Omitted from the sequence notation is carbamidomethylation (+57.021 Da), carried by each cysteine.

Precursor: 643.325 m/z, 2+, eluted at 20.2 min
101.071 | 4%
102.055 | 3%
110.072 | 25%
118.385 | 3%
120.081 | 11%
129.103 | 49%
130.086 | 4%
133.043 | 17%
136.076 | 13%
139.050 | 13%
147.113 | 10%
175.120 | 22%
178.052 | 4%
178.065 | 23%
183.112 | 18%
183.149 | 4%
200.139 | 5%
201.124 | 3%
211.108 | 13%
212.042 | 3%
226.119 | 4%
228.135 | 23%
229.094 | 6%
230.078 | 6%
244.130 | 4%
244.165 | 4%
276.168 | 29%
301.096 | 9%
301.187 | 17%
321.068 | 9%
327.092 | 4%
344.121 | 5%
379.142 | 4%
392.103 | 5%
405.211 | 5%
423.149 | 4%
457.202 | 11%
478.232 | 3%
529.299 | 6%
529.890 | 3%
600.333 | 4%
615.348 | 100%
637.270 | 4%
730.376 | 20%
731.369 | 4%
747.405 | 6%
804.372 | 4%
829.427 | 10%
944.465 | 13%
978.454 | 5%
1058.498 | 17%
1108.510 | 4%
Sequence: LNNDVDPIETR
Certainty: 99%
Molecular formula: C53H88N16O21
Share of listed intensity explained: 43%
Cleavages seen: 8 of 10
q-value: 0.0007
Observed mass: 1284.635 Da
Stretches of unproven order: L1-N2, P7-I8
Identified fragments:
101.071 | 4% ?
102.055 | 3% imm(E)
110.072 | 25% ?
118.385 | 3% ?
120.081 | 11% ?
129.103 | 49% ?
130.086 | 4% ?
133.043 | 17% ?
136.076 | 13% ?
139.050 | 13% ?
147.113 | 10% ?
175.120 | 22% y1
178.052 | 4% ?
178.065 | 23% ?
183.112 | 18% ?
183.149 | 4% ?
200.139 | 5% a2
201.124 | 3% ?
211.108 | 13% b2-NH3
212.042 | 3% ?
226.119 | 4% ?
228.135 | 23% b2
229.094 | 6% internal-NN
230.078 | 6% internal-ND
244.130 | 4% ?
244.165 | 4% ?
276.168 | 29% y2
301.096 | 9% ?
301.187 | 17% ?
321.068 | 9% ?
327.092 | 4% ?
344.121 | 5% internal-NND
379.142 | 4% ?
392.103 | 5% ?
405.211 | 5% y3
423.149 | 4% ?
457.202 | 11% b4
478.232 | 3% ?
529.299 | 6% ?
529.890 | 3% ?
600.333 | 4% ?
615.348 | 100% y5
637.270 | 4% ?
730.376 | 20% y6
731.369 | 4% ?
747.405 | 6% ?
804.372 | 4% ?
829.427 | 10% ?
944.465 | 13% y8
978.454 | 5% ?
1058.498 | 17% ?
1108.510 | 4% ?

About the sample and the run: The digesting enzyme was trypsin. Spectra were acquired by HCD fragmentation; the instrument was Q Exactive.